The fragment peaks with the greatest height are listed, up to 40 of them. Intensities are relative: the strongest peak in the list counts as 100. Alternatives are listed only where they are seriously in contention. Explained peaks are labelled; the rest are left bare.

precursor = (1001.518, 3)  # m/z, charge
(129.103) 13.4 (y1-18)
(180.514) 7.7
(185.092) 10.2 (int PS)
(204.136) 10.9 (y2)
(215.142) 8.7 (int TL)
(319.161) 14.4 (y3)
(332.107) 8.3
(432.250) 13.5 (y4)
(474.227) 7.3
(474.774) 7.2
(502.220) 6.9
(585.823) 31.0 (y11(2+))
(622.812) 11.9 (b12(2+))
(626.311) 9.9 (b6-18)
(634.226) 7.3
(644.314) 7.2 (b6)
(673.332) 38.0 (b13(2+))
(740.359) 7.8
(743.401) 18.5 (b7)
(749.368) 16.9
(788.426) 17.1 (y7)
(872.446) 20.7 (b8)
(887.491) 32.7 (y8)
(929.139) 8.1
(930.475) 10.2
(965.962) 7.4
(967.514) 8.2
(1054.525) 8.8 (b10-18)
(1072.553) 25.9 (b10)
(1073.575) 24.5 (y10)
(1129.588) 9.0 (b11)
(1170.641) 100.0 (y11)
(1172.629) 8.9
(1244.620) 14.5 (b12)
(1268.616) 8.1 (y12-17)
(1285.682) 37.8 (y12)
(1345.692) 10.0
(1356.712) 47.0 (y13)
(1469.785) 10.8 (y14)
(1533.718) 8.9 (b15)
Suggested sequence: KIASDEVESLGDTSTLADPSVVNELIDGK, probability 99%
PTMs: none
Share of listed intensity explained: 82%
Bond coverage: 17 of 28
Protein match: Acetyl-coenzyme A synthetase (acs, A0A4P6HJB5)
Residues: 627-655
Residues the ladder does not order: K1-E6, S9-L10, S14-T15, S20-V21, N23-L25, G28-K29

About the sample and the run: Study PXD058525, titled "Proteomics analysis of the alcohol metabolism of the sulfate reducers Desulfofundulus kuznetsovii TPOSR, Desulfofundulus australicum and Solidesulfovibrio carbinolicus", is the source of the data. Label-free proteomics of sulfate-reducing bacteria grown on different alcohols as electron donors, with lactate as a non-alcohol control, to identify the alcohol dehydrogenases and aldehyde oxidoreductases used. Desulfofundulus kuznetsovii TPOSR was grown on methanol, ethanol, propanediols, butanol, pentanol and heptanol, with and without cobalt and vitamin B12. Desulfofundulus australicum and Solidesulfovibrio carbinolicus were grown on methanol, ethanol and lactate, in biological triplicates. Conditions of this sample: material: cells; genotype: wild type; treatment: electron donor: ethanol; dose: 20 mM; medium: sulfate basal medium with cobalt and vitamin B12; time: mid-exponential phase. Protease: trypsin. Fragmentation by HCD; spectra measured on Orbitrap Exploris 480.